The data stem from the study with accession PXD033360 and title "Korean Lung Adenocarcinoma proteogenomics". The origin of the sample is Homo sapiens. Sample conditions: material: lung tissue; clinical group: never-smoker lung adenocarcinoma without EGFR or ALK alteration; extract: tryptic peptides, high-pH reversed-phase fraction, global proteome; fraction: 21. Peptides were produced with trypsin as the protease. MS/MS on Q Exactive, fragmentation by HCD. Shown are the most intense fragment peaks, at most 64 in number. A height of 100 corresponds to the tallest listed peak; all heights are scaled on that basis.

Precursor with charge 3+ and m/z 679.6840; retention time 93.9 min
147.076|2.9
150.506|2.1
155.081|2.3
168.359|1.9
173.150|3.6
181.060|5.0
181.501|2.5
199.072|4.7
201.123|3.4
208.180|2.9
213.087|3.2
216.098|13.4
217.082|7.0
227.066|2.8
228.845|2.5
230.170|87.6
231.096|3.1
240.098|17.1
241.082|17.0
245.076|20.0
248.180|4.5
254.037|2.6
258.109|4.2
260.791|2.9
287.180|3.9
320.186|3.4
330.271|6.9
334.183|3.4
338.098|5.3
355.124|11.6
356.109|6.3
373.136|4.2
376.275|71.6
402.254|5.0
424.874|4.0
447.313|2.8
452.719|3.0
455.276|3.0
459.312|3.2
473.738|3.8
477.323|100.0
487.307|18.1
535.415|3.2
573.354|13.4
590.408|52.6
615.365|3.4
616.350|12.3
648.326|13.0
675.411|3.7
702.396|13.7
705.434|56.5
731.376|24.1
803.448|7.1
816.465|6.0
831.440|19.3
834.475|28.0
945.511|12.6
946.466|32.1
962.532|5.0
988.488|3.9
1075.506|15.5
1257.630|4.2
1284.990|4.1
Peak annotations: y2 (477.32), whole tag (230.17), y1 (376.28), y4 (705.43), y3 (590.41), b6 (946.47), y5 (834.48), int(K[+229.1629]EED) (731.38), int(ED) (245.08), b5 (831.44), int(K[+229.1629]E) (487.31), int(EQ-H2O) (240.10), b7 (1075.51), b4 (702.40), b2 (216.10), b3 (573.35), y6-NH3 (945.51), int(K[+229.1629]EE) (616.35), int(DEQ-H2O) (355.12), a5 (803.45), int(ED-CO) (217.08), y5-H2O (816.47), y6 (962.53), b2-NH3 (199.07), int(EQ) (258.11), int(DEQ) (373.14), b3^2 (287.18), b6^2 (473.74), int(QK[+229.1629]E) (615.37), y2-H2O (459.31), int(ED-H2O) (227.07)
What it could be:
- SQK[+229.1629]EEDEQEDLTK[+229.1629] (confidence 99%)
PTMs: a TMT 6/10/11-plex tag on K3 and a TMT 6/10/11-plex tag on K13
Elemental formula: C79[13C]8H143N19[15N]2O34
Calculated mass: 2036.0315 Da
Precursor error: -0.7 ppm
Share of listed intensity explained: 83%
Backbone bonds with an ion: 11 of 12
Protein: SWI/SNF complex subunit SMARCC1 (SMARCC1, Q92922)
Residues: 357-369
Species: Homo sapiens
Observed mass: 2036.030 Da
Residues whose order the peaks leave open: S1-Q2